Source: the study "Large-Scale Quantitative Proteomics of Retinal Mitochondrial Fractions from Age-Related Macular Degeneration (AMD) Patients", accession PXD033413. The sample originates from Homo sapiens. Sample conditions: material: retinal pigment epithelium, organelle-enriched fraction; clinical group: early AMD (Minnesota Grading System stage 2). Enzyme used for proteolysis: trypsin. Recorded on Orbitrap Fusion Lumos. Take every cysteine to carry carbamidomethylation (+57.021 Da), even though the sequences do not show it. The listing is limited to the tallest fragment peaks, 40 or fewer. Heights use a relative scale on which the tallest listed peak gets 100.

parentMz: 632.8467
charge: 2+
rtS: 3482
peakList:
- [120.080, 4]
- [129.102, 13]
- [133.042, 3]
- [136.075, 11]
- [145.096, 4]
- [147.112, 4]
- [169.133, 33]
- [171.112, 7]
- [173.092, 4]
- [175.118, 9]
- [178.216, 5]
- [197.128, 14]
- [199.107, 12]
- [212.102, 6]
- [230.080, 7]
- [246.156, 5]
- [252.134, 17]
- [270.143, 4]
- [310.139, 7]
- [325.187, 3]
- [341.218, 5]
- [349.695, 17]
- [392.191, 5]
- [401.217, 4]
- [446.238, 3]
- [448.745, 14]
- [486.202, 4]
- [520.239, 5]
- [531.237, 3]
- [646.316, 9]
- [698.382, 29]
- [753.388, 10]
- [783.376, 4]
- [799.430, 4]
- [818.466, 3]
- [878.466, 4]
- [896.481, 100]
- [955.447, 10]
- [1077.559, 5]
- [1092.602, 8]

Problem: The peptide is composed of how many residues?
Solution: 12 residues.

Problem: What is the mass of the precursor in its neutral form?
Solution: From (m/z − 1.00728) × 2 we get 1263.679 Da.

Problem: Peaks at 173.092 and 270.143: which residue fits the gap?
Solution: Between the peaks lies a gap of 97.051, matching proline (P), for which the residue mass is 97.053.

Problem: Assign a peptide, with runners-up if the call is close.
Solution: ATPVPTPSLPER
Assignment confidence: very strong

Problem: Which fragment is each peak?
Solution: a_2 (145.096); PV-CO internal (169.133); TP-CO internal (171.112); b_2 (173.092); y_1 (175.118); PV internal (197.128); TP internal (199.107); b_3-H2O (252.134); b_3 (270.143); y_6++ (349.695); y_3 (401.217); y_8++ (448.745); y_6 (698.382); y_7 (799.430); y_8-H2O (878.466); y_8 (896.481); y_10 (1092.602)

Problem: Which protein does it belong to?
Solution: Small ribosomal subunit protein mS35 (MRPS35, P82673), residues 29 to 40.

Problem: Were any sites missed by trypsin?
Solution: Count: 0.

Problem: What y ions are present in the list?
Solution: y1, y3, y6, y7, y8 and y10.